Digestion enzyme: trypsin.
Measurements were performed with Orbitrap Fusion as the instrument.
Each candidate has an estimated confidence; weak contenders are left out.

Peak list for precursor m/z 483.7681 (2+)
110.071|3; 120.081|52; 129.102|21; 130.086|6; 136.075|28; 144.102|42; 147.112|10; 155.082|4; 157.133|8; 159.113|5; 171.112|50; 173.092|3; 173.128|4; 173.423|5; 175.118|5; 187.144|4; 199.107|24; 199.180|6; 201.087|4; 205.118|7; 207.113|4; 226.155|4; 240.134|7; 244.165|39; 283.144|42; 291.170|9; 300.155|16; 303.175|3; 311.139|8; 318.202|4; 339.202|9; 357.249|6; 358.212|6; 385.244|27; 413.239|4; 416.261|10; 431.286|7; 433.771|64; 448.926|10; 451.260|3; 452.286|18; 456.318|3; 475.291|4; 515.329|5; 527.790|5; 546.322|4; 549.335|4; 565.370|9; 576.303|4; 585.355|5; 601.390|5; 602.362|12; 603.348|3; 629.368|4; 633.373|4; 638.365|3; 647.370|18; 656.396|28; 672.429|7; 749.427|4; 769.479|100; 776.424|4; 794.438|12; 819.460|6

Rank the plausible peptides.
FYAEVIPK
Estimated confidence: 99%
Close rivals: none found

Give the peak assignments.
120.081: immonium F
283.144: a2+
244.165: y2+
656.396: y6+
136.075: immonium Y
129.102: y1-H2O+
300.155: internal-AEV
147.112: y1+
311.139: b2+
819.460: y7+
130.086: y1-NH3+
357.249: y3+
585.355: y5+
226.155: y2-H2O+
413.239: internal-AEVI
456.318: y4+